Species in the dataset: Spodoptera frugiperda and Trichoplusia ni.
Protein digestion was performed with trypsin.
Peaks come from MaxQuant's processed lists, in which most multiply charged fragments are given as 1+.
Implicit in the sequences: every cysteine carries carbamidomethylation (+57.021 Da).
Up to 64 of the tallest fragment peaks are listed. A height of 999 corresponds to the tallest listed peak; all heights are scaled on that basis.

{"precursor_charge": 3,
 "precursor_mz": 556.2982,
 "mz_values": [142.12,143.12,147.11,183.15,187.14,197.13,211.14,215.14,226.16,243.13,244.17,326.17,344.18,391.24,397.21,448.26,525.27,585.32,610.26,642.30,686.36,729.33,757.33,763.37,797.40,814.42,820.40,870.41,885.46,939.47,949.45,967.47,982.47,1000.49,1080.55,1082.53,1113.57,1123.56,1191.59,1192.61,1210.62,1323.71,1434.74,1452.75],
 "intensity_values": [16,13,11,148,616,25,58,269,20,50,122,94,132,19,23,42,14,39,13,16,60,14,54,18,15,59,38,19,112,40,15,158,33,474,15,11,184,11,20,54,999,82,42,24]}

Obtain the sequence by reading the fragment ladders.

The precursor sits at m/z 556.2982 with charge 3+, so the neutral mass is 1665.873 Da.

y ions: C-terminus first, starting mass water plus a proton (19.018):
y1 147.11: +128.09 = K
y2 244.17: +97.06 = P
y3 391.24: +147.07 = F
y4 448.26: +57.02 = G
y5 585.32: +137.06 = H
y6 686.36: +101.04 = T
y7 814.42: +128.06 = Q
y8 885.46: +71.04 = A
y9 1000.49: +115.03 = D
y10 1113.57: +113.08 = L/I
y11 1210.62: +97.05 = P
y12 1323.71: +113.09 = L/I
y13 1452.75: +129.04 = E
Final y -> MH+: 214.13 = a mass that would fit L/I + T

Reading from the N-terminal end, the b series starts at a proton (1.007):
b2 215.14: +214.13 = a mass that would fit L/I + T
b3 344.18: +129.04 = E

Combined: <gap 214.13>ELPLDAQTHGFPK. These steps give only the mass of each gap. Any L could be I.

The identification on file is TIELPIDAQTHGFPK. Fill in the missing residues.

214.13: TI, 214.132 by calculation
Calculated mass 1665.873 Da; observed 1665.873 Da.

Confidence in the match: 0.99
Peaks accounted for:
y1: 147.11
internal LP-28: 183.15
a2: 187.14
b2-18: 197.13
internal LP: 211.14
b2: 215.14
y2-18: 226.16
internal IE: 243.13
y2: 244.17
b3-18: 326.17
b3: 344.18
y3: 391.24
internal PIDA: 397.21
y4: 448.26
internal PIDAQ: 525.27
y5: 585.32
y6: 686.36
y7-17: 797.40
y7: 814.42
y8: 885.46
y9-18: 982.47
y9: 1000.49
y10: 1113.57
y11-18: 1192.61
y11: 1210.62
y12: 1323.71
y13-18: 1434.74
y13: 1452.75